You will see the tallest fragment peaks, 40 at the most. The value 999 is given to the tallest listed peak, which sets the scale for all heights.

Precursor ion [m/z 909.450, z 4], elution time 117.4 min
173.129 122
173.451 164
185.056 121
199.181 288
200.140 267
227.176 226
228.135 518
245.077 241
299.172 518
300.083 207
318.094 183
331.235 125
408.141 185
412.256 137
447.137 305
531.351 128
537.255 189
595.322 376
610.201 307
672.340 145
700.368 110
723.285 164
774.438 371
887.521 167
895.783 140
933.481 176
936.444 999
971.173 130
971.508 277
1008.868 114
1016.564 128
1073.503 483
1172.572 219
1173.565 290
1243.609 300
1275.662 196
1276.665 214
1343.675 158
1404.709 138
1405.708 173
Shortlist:
#1 DSDEYIIIATSRPETMLADVAVAVHPEDERYK via the M+1 peak - 90%
Modified residues: none | Formula: C158H249N41O55S | Theoretical neutral mass: 3632.7668 Da | Matched intensity: 58% | Bonds covered: 11 of 31 | Measured neutral mass: 3633.771 Da (M+1 peak) | Residues the ladder does not order: D1-D3, A9-V22, P26-D28, E29-K32
Peak assignments:
y4	595.32
y7	936.44
y8	1073.50
y8++	537.26
y9	1172.57
y10	1243.61
y24+++	895.78
y25+++	933.48
y26+++	971.17
y27+++	1008.87
b3	318.09
b4	447.14
b5	610.20
b6	723.29
b2-H2O	185.06
b3-H2O	300.08
internal II-CO	199.18
internal II	227.18
internal DE	245.08
internal DEY	408.14
y26+++ isotope	971.51

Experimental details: organism=Fusobacterium nucleatum subsp. nucleatum ATCC 23726. Experimental condition: strain: ATCC 23726; material: cells; genome: NZ_CP028109.1. Digestion: trypsin. The instrument in this experiment was Orbitrap Fusion; ions were fragmented by HCD.